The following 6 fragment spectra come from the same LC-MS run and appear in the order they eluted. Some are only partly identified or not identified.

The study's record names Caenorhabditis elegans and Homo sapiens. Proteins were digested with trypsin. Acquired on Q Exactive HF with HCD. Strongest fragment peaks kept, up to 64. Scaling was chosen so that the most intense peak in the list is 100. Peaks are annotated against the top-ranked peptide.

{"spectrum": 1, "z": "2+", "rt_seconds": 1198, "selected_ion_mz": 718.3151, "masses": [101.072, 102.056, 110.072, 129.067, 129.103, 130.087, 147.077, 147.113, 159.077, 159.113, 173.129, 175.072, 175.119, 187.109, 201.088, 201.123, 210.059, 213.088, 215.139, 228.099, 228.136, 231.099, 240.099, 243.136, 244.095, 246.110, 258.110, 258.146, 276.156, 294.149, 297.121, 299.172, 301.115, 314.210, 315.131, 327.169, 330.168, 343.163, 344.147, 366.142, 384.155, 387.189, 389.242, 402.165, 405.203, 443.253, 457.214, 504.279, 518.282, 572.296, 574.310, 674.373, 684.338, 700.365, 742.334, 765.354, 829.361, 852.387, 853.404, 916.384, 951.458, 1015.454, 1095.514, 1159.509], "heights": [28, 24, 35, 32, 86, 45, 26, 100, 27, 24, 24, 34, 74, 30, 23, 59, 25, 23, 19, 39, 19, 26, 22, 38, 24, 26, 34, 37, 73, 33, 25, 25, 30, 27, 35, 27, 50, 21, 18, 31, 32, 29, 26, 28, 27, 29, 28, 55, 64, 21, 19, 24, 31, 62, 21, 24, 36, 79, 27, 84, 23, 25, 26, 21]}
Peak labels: y1-H2O at 129.103; y1-NH3 at 130.087; a2 at 147.077; y1 at 147.113; b2 at 175.072; int(STG-H2O) at 228.099; int(STG) at 246.110; b3-H2O at 258.110; y2 at 294.149; b4-H2O at 315.131; b5-H2O at 402.165; y3 at 457.214; y7-CH4SO at 765.354; y7 at 829.361; y8-CH4SO at 852.387; y8 at 916.384; y9-CH4SO at 951.458; y9 at 1015.454; y11-CH4SO at 1095.514; y11 at 1159.509
Ranking:
- SSTGSVSSNGNYM(+15.99)K isolated at M+1 (high)
Mods: oxidation on M13
Explained intensity: 37%

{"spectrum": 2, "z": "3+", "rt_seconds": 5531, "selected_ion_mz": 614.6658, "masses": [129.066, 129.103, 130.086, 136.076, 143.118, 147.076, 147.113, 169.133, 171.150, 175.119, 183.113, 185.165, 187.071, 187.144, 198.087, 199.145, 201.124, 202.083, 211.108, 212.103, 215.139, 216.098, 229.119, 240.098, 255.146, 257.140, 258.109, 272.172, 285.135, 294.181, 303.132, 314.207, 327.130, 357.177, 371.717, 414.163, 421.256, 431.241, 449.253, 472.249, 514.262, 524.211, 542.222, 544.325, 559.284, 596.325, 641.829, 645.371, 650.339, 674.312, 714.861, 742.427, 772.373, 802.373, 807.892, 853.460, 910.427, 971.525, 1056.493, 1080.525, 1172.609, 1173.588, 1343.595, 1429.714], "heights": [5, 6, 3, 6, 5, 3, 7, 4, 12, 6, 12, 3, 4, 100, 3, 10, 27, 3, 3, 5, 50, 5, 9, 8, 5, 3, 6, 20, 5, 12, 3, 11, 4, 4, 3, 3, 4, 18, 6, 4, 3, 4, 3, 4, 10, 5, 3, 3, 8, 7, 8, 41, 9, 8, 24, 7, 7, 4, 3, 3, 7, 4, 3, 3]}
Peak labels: y1-H2O at 129.103; y1-NH3 at 130.086; y1 at 147.113; int(VV-CO) at 171.150; a2 at 187.144; int(QS-H2O) at 198.087; int(VV) at 199.145; int(VE-CO) at 201.124; int(SN) at 202.083; int(VE-H2O) at 211.108; b2 at 215.139; int(QS) at 216.098; int(VE) at 229.119; int(EQ-H2O) at 240.098; int(HF-CO) at 257.140; int(EQ) at 258.109; int(HF) at 285.135; y2 at 294.181; int(SNT) at 303.132; b3 at 314.207; int(VEQ) at 357.177; y6²⁺ at 371.717; y3 at 431.241; int(PTIH) at 449.253; y4 at 544.325; y11-H2O²⁺ at 641.829; y5 at 645.371; y6 at 742.427; y7-NH3 at 853.460; y8 at 971.525; y10 at 1172.609; y12 at 1429.714
Ranking:
- TLVVEQSNTQPTIHFK (high)
Mods: none
Explained intensity: 66%

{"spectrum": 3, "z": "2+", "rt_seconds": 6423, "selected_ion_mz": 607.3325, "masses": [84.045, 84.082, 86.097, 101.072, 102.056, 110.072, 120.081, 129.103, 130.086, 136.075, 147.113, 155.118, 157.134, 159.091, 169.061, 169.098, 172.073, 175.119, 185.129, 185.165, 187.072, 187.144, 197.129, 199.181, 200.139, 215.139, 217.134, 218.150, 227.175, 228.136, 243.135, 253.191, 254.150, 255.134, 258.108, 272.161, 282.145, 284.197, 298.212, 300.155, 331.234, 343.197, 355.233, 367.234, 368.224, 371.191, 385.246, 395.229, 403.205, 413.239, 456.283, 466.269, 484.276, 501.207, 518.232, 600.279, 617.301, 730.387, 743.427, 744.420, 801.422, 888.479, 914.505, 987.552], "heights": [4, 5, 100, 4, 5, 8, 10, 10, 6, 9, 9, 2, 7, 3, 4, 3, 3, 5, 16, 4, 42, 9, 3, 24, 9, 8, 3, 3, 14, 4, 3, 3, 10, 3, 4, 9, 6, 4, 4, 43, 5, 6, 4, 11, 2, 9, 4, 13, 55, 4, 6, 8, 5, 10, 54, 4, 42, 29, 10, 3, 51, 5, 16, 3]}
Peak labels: imm E-H2O at 84.045; imm L/I at 86.097; a1 at 102.056; int(IA-CO) at 157.134; b2-H2O at 169.061; int(GN) at 172.073; int(IA) at 185.129; b2 at 187.072; int(LI-CO) at 199.181; int(LI) at 227.175; a3 at 272.161; b3-H2O at 282.145; int(GLI) at 284.197; int(LIA) at 298.212; b3 at 300.155; int(GLIA) at 355.233; a4 at 385.246; b4-H2O at 395.229; y4 at 403.205; b4 at 413.239; a5 at 456.283; b5-H2O at 466.269; b5 at 484.276; y5-NH3 at 501.207; y5 at 518.232; y6-NH3 at 600.279; y6 at 617.301; y7 at 730.387; y8 at 801.422; y9 at 914.505
Ranking:
- EGLIALVN(+0.98)GNRG (high)
Mods: deamidation on N8
Explained intensity: 75%

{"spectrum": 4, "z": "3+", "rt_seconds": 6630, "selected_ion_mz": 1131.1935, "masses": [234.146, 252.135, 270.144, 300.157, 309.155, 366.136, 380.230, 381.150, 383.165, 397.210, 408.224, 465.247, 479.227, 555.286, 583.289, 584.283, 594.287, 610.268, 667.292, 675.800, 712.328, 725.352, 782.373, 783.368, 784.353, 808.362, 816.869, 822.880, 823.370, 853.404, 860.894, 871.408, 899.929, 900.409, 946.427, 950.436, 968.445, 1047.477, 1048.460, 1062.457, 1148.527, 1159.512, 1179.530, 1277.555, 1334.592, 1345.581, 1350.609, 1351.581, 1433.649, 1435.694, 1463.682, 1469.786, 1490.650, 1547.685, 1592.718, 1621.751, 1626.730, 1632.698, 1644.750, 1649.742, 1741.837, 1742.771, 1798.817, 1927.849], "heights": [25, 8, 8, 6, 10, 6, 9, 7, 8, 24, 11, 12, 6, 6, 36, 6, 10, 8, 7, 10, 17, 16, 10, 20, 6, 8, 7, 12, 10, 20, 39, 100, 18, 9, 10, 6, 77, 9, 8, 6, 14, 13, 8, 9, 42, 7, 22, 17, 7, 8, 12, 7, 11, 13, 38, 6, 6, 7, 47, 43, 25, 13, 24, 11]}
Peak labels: y2 at 234.146; int(GPP) at 252.135; b3-H2O at 270.144; int(IEG) at 300.157; int(GPPG) at 309.155; int(HGAD) at 381.150; int(PNGN) at 383.165; y3 at 397.210; int(PPGGV) at 408.224; int(PPGGVG) at 465.247; y4 at 583.289; b14-NH3²⁺ at 610.268; b15-NH3²⁺ at 667.292; b15²⁺ at 675.800; y5 at 712.328; b8 at 725.352; b9 at 782.373; y6 at 783.368; b18-NH3²⁺ at 816.869; y15²⁺ at 822.880; b10 at 853.404; y16²⁺ at 871.408; y17²⁺ at 899.929; y7 at 946.427; b11-H2O at 950.436; b11 at 968.445; y8 at 1047.477; y9 at 1148.527; b13 at 1179.530; y10 at 1277.555; y11 at 1334.592; b15 at 1350.609; y12 at 1433.649; a16 at 1435.694; b16 at 1463.682; y14 at 1547.685; b17 at 1592.718; a18 at 1621.751; y15-H2O at 1626.730; b18-NH3 at 1632.698; y15 at 1644.750; b18 at 1649.742; y16 at 1741.837; y17 at 1798.817; y18 at 1927.849
Ranking:
- VTSASAAHGADPNGNIEGPPGGVGETTYAEWYSK isolated at M+1 (high)
Mods: none
Explained intensity: 81%

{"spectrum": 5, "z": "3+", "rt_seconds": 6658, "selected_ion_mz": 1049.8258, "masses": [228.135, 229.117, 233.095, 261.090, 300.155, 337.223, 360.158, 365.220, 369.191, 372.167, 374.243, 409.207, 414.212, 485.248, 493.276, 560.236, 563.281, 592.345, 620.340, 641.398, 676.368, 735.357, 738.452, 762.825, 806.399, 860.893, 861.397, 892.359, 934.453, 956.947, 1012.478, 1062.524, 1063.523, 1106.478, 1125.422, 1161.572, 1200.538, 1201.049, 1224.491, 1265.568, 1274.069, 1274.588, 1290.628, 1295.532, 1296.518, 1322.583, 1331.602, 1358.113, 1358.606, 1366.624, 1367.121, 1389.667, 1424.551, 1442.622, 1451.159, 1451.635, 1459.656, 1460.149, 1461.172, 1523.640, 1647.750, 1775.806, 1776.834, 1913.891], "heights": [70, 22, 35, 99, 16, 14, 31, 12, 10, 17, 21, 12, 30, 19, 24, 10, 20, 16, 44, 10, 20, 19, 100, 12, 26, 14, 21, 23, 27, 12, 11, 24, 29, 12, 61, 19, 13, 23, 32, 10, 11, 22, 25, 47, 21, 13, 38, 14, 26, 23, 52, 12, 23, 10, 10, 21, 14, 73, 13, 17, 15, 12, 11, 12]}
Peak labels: b2 at 228.135; int(WAN) at 372.167; b3 at 414.212; b4 at 485.248; y5 at 620.340; y6 at 735.357; y7 at 806.399; y8 at 934.453; y16²⁺ at 956.947; y17-NH3²⁺ at 1012.478; y9 at 1062.524; y9 13C at 1063.523; b18²⁺ at 1106.478; y10 at 1161.572; y20²⁺ at 1200.538; y20²⁺ 13C at 1201.049; y21-NH3²⁺ at 1265.568; y21²⁺ at 1274.069; y11 at 1290.628; y22-NH3²⁺ at 1322.583; y23-NH3²⁺ at 1358.113; y23-NH3²⁺ 13C at 1358.606; y23²⁺ at 1366.624; y23²⁺ 13C at 1367.121; y12 at 1389.667; y24-NH3²⁺ at 1451.159; y24²⁺ at 1459.656; y24²⁺ 13C at 1460.149; y14 at 1647.750; y15 at 1775.806
Ranking:
- NIWANFTEEQHQEEVEVQQADTSERK isolated at M+2 (medium)
- NIWAN(+0.98)FTEEQHQEEVEVQQADTSERK isolated at M+1 (very low)

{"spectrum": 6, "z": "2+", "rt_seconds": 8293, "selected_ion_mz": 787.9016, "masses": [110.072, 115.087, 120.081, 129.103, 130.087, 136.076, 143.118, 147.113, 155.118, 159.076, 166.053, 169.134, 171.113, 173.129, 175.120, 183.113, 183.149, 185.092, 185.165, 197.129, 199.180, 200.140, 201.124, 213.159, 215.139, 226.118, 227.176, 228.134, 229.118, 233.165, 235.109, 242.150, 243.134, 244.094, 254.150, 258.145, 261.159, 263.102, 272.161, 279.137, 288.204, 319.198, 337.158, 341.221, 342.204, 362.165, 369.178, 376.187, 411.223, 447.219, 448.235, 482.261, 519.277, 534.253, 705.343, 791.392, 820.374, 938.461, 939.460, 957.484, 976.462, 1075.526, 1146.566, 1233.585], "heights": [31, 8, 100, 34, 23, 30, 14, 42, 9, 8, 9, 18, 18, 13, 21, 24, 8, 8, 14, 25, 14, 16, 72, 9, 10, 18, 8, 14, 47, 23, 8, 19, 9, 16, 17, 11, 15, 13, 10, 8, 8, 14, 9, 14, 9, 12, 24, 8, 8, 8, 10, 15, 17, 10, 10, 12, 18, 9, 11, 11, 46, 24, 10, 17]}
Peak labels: y1-H2O at 129.103; y1-NH3 at 130.087; y1 at 147.113; y2-H2O at 200.140; a2 at 201.124; int(AVG) at 228.134; b2 at 229.118; int(LSA-H2O) at 254.150; int(SAV) at 258.145; int(LSA) at 272.161; y3 at 319.198; b3 at 342.204; b4-H2O at 411.223; b5-H2O at 482.261; y5 at 519.277; y7 at 705.343; y8 at 820.374; y10 at 976.462; y11 at 1075.526; y12 at 1146.566; y13 at 1233.585
Ranking:
- N(+0.98)ILSAVGVDADAETAK (high)
Mods: deamidation on N1
Explained intensity: 41%